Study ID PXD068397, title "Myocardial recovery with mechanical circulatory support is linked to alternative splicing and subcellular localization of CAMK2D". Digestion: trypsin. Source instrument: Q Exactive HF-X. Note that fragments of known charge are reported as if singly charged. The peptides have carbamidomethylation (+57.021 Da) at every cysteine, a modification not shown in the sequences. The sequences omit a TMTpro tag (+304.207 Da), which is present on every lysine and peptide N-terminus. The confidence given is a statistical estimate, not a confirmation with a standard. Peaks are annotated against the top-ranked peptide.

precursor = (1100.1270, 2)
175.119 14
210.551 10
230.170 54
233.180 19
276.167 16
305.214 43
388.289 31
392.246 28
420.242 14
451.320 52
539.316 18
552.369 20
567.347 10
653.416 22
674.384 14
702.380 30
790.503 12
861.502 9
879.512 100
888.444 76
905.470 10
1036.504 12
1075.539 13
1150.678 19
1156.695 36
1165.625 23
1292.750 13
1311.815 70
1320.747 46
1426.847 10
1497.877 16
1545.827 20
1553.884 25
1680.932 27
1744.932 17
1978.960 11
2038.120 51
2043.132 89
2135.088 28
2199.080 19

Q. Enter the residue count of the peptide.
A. 11 residues.

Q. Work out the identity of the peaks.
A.
mz,ion
451.320,y1
552.369,y2
653.416,y3
879.512,y5
1311.815,y6
1426.847,y7
1497.877,y8
392.246,b1
539.316,b2
702.380,b3
888.444,b5
1320.747,b6
861.502,y5-H2O
674.384,a3
1292.750,a6
305.214,intact tag

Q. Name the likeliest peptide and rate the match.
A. SFYADKPETTK (99%)

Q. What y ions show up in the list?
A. y1, y2, y3, y5, y6, y7 and y8.

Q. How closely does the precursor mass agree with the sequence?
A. We calculate m/z 1100.1275, so the error is -0.5 ppm.

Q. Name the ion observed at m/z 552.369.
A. At m/z 552.369: y2, corresponding to the last 2 residues (TK), charge 1+.

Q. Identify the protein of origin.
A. Alpha-1-acid glycoprotein 2 (ORM2, P19652), residues 143 to 153.